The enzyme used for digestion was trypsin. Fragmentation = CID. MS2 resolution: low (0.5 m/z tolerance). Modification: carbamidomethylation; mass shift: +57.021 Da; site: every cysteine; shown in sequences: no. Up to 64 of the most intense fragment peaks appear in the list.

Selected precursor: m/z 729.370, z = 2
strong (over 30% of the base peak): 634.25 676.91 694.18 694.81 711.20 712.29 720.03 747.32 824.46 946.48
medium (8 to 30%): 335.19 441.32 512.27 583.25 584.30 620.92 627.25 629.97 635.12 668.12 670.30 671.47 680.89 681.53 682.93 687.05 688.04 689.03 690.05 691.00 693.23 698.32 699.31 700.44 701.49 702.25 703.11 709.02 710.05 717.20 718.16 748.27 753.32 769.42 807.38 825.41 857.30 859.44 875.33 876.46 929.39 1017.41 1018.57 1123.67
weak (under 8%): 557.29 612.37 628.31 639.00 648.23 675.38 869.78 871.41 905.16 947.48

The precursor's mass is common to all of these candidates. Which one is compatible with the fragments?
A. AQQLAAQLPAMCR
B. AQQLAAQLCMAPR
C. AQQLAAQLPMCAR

Best fit: A

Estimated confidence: 99%
Matched peaks: y2 335.19; b4 441.32; b5 512.27; b6 583.25; y11 2+ 629.97; y5 634.25; y5 isotope 635.12; b7-H2O 693.23; b7 711.20; parent-H2O 2+ 720.03; y6 747.32; y6 isotope 748.27; b8-NH3 807.38; b8 824.46; b8 isotope 825.41; y7 875.33; y8-NH3 929.39; y8 946.48; y8 isotope 947.48; y9 1017.41; y9 isotope 1018.57; b11 1123.67